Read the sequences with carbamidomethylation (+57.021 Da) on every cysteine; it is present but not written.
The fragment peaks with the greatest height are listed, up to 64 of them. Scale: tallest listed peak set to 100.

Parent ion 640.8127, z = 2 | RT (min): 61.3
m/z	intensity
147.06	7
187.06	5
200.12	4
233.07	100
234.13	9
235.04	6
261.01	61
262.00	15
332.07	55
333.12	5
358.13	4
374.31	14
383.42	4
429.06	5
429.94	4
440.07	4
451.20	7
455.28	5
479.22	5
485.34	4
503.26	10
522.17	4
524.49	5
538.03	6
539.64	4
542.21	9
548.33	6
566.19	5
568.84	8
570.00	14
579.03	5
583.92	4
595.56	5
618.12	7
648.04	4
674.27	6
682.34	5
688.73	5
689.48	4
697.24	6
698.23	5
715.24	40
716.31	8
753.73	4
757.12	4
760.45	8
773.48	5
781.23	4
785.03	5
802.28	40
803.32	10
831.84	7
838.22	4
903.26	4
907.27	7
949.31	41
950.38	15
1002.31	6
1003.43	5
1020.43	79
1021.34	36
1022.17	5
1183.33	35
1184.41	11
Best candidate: PYAFSPDELNK, firm
Modifications: none
Molecular formula: C59H85N13O19
Monoisotopic mass: 1279.6085 Da
Error: +1.9 ppm
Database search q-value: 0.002
Annotation:
147.06	7	y1
187.06	5	unknown
200.12	4	unknown
233.07	100	a2
234.13	9	unknown
235.04	6	unknown
261.01	61	y2 or b2
262.00	15	unknown
332.07	55	b3
333.12	5	unknown
358.13	4	y6^2
374.31	14	y3
383.42	4	unknown
429.06	5	unknown
429.94	4	unknown
440.07	4	unknown
451.20	7	a4
455.28	5	unknown
479.22	5	b4
485.34	4	unknown
503.26	10	y4
522.17	4	unknown
524.49	5	unknown
538.03	6	unknown
539.64	4	unknown
542.21	9	unknown
548.33	6	unknown
566.19	5	b5
568.84	8	unknown
570.00	14	unknown
579.03	5	unknown
583.92	4	unknown
595.56	5	unknown
618.12	7	y5
648.04	4	unknown
674.27	6	unknown
682.34	5	unknown
688.73	5	unknown
689.48	4	unknown
697.24	6	y6-H2O
698.23	5	unknown
715.24	40	y6
716.31	8	y6 isotope
753.73	4	unknown
757.12	4	unknown
760.45	8	unknown
773.48	5	unknown
781.23	4	unknown
785.03	5	unknown
802.28	40	y7
803.32	10	y7 isotope
831.84	7	unknown
838.22	4	unknown
903.26	4	unknown
907.27	7	b8
949.31	41	y8
950.38	15	y8 isotope
1002.31	6	unknown
1003.43	5	unknown
1020.43	79	y9
1021.34	36	y9 isotope
1022.17	5	unknown
1183.33	35	y10
1184.41	11	y10 isotope

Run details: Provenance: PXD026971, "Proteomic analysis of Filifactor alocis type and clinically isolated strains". The sample material stems from Filifactor alocis. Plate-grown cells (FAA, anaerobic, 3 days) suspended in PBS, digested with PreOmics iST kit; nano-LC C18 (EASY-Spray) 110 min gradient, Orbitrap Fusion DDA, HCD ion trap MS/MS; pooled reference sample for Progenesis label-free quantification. Recorded for this sample: material: cells; medium: fastidious anaerobe agar; time: 3 days; extract: tryptic digest (PreOmics iST). The digestion used trypsin. Note that the data were acquired on Orbitrap Fusion with HCD fragmentation. Low-resolution MS/MS; allow 0.5 m/z on fragment masses.